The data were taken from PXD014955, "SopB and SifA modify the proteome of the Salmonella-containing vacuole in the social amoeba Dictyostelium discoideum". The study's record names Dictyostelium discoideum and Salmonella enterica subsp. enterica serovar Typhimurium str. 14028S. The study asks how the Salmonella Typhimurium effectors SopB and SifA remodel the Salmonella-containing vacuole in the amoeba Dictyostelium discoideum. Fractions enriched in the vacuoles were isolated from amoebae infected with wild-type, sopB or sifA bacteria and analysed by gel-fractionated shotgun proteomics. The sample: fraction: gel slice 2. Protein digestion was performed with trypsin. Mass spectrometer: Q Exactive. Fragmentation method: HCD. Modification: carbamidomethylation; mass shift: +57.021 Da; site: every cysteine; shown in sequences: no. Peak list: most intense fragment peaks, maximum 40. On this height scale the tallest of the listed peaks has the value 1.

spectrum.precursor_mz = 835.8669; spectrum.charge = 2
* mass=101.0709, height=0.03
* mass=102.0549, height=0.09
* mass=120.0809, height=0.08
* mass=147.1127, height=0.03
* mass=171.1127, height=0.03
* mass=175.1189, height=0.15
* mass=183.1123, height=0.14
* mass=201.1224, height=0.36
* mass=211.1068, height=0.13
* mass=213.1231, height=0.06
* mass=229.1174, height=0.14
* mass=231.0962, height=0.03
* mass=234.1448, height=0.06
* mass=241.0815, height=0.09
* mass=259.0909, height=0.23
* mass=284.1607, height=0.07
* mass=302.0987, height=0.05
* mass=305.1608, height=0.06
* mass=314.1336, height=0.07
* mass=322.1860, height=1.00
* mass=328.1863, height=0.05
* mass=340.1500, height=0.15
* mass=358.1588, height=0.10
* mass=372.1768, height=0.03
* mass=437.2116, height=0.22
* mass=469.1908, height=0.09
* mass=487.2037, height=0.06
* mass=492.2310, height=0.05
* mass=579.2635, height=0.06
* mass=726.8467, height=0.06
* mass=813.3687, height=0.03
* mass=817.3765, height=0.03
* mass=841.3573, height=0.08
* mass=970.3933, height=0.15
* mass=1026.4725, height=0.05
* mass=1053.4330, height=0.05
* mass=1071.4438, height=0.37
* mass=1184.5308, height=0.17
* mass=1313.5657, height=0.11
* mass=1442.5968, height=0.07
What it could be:
#1 EVEELTES(+27.99)FSEESK, probable
Mods: formylation on S8; Elemental formula: C70H107N15O32; Cleavages seen: 10 of 13; From protein: Myosin-2 heavy chain (mhcA, P08799); Protein positions: 983-996; Species: Dictyostelium discoideum; Order not shown by the fragments: E1-V2, S8-F9
Fragment assignments:
- 102.0549: a(1)
- 120.0809: F immonium
- 147.1127: y(1)
- 201.1224: a(2)
- 211.1068: b(2)-18
- 229.1174: b(2)
- 231.0962: internal TE
- 234.1448: y(2)
- 241.0815: internal EE-18
- 259.0909: internal EE
- 340.1500: b(3)-18
- 358.1588: b(3)
- 372.1768: internal EEL
- 469.1908: b(4)-18
- 487.2037: b(4)
- 492.2310: y(4)
- 579.2635: y(5)
- 841.3573: y(7)
- 970.3933: y(8)
- 1053.4330: y(9)-18
- 1071.4438: y(9)
- 1184.5308: y(10)
- 1313.5657: y(11)
- 1442.5968: y(12)